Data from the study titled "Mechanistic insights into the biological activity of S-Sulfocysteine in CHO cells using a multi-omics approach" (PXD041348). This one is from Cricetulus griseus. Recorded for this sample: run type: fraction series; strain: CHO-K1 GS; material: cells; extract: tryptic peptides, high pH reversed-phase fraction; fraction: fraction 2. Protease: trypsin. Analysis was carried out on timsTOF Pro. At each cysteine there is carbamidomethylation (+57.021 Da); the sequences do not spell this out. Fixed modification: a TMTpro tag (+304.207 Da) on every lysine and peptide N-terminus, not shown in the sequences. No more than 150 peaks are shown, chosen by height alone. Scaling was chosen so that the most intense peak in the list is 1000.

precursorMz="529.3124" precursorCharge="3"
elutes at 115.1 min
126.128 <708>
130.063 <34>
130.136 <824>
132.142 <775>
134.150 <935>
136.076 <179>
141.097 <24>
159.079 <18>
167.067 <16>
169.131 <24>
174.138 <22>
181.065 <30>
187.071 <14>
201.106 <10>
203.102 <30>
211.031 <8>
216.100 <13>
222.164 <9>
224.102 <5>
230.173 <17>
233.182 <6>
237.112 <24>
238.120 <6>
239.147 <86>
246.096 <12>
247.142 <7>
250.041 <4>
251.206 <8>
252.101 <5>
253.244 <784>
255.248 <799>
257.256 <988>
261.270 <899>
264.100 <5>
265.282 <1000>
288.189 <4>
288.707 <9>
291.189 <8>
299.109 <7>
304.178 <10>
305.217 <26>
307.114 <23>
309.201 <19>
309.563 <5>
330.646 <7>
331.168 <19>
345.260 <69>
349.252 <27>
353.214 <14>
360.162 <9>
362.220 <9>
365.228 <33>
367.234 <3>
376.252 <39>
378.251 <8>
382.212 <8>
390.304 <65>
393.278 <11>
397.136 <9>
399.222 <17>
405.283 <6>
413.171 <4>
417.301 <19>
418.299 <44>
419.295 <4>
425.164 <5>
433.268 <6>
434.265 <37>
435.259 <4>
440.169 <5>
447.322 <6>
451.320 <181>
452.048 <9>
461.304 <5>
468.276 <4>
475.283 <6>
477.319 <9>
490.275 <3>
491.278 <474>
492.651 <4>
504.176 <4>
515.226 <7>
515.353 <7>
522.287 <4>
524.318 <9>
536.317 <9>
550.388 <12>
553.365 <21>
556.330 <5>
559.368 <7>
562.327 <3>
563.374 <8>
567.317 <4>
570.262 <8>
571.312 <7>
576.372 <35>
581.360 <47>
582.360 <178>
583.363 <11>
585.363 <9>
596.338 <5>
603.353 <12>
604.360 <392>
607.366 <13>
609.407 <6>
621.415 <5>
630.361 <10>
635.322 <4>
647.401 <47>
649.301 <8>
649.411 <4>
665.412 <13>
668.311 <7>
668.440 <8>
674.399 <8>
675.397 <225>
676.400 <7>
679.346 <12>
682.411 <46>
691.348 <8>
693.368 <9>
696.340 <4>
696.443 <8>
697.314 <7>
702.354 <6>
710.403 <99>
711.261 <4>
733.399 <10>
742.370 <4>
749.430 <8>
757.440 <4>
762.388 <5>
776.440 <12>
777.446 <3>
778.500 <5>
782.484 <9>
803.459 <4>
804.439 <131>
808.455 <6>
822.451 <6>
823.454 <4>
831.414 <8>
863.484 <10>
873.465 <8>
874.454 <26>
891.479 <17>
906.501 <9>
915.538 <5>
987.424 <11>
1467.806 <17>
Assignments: y1 +K at 451.320, y2 +M at 582.360, y4 +SL at 782.484, b1 +Q at 433.268, b3 +EL at 675.397, b4 +E at 804.439, b5 +S at 891.479, b5-18 at 873.465, b5-17 at 874.454, a1 at 405.283, a3 at 647.401, a5 at 863.484, intact tag at 305.217, reporter at 126.128, reporter at 130.136, reporter at 132.142, reporter at 134.150, y2+i at 583.363, b3+i at 676.400
Interpretation: QELESLMK (very likely)
PTMs: only the fixed ones | Monoisotopic mass: 1584.9042 Da | Mass error: +7.0 ppm | Share of listed intensity explained: 37% | Bond coverage: 6 of 7 | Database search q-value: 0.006 | Taxon: Cricetulus griseus | Precursor neutral mass: 1584.915 Da